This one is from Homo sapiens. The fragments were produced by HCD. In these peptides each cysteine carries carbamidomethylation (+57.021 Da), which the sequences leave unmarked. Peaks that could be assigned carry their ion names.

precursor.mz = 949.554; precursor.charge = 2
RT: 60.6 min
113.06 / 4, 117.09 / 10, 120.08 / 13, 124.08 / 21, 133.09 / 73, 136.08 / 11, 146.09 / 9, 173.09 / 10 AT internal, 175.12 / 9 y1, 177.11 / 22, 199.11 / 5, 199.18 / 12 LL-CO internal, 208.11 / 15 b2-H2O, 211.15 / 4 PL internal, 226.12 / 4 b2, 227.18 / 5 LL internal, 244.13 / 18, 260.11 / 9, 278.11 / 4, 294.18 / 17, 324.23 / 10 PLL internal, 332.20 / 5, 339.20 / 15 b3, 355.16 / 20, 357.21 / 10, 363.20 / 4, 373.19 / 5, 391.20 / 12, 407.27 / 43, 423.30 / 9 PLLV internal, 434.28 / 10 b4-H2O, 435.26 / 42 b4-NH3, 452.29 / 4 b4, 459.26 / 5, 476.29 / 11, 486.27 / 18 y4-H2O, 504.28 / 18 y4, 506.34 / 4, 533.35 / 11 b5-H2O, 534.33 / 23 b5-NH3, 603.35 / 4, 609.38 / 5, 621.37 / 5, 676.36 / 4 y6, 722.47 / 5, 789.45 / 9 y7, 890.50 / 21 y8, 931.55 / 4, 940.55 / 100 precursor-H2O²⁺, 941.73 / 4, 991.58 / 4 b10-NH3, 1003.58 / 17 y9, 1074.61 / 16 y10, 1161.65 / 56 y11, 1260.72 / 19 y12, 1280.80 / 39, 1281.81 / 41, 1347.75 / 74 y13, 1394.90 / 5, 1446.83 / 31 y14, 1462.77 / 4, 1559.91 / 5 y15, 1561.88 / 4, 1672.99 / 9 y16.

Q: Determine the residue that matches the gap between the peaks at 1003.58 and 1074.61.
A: The spacing comes out at 71.03. That corresponds to alanine (A), residue mass 71.04.

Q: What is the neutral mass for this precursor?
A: Applying (m/z − 1.00728) × 2 yields 1897.093 Da.

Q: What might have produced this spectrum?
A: QPLLVSVSALTLATETVR [99%]

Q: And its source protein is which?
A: T-complex protein 1 subunit delta (CCT4, P50991), residues 510 to 527.